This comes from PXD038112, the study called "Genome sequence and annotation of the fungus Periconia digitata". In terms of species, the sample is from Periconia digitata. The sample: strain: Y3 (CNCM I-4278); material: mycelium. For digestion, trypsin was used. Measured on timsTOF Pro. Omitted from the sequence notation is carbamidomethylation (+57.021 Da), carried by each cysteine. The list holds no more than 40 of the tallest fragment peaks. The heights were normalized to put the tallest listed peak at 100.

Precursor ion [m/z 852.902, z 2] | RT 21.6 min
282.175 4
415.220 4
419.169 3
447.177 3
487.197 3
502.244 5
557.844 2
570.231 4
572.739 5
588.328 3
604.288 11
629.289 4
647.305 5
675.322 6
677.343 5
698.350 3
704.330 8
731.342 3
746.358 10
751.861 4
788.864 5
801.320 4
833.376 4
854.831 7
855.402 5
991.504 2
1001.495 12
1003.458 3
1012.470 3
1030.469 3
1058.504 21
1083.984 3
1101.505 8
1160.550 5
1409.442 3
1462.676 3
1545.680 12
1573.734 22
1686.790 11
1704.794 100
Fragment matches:
- 604.288: y5
- 675.322: y6 +A
- 746.358: y7 +A
- 1001.495: y10 +PAS
- 1058.504: y11 +G
- 415.220: b4
- 647.305: b6 +MT
- 704.330: b7 +G
- 1030.469: b11
- 1101.505: b12 +A
- 419.169: y3-NH3
- 629.289: b6-H2O
- 855.402: b9-NH3
- 1012.470: b11-H2O
- 1704.794: precursor
Assignment: VTVN[Deamidated]MTGPASAAPATCR
Chance of being right: 0.85
Competing matches: another sequence or form (0.15)
Molecular formula: C69H117N21O25S2
Backbone bonds with an ion: 6 of 16
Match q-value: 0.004
Protein match: guanosine-diphosphatase (PDIGIT_LOCUS14403, A0A9W4XUK6)
Position in protein: 411-427
Measured neutral mass: 1703.789 Da
Order not fixed by the main ion series: V1-N4, M5-T6, P8-S10, P13-R17